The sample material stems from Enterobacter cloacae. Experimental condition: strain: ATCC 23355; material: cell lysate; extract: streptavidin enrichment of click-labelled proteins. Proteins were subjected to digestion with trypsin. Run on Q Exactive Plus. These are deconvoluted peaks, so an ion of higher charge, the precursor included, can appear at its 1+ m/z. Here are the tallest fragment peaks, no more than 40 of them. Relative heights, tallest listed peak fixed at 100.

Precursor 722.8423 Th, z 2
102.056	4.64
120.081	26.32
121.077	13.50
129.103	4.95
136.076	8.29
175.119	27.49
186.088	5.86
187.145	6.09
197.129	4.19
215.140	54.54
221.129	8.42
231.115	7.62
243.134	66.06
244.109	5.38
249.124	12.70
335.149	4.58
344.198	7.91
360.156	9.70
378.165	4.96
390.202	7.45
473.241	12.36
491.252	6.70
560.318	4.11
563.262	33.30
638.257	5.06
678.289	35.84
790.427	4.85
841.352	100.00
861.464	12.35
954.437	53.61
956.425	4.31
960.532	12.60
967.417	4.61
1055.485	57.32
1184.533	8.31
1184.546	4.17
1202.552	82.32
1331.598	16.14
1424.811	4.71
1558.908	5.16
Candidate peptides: {"IEFTLYDC[Carbamidomethyl]LDR": "99%"}
Elemental formula: C64H97N15O21S | Monoisotopic mass: 1443.6704 Da | Precursor mass error: -0.3 ppm | Matched intensity: 84% | Bonds covered: 8 of 10 | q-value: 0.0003
Fragment annotation: 102.056 is E immonium | 120.081 is F immonium | 136.076 is Y immonium | 175.119 is y1 | 215.140 is a2 | 221.129 is FT-CO internal | 231.115 is FT-H2O internal | 243.134 is b2 | 249.124 is FT internal | 360.156 is EFT-H2O internal | 378.165 is EFT internal | 390.202 is b3 | 473.241 is b4-H2O | 491.252 is b4 | 563.262 is y4 | 678.289 is y5 | 841.352 is y6 | 954.437 is y7 | 1055.485 is y8 | 1184.546 is y9-H2O | 1202.552 is y9 | 1331.598 is y10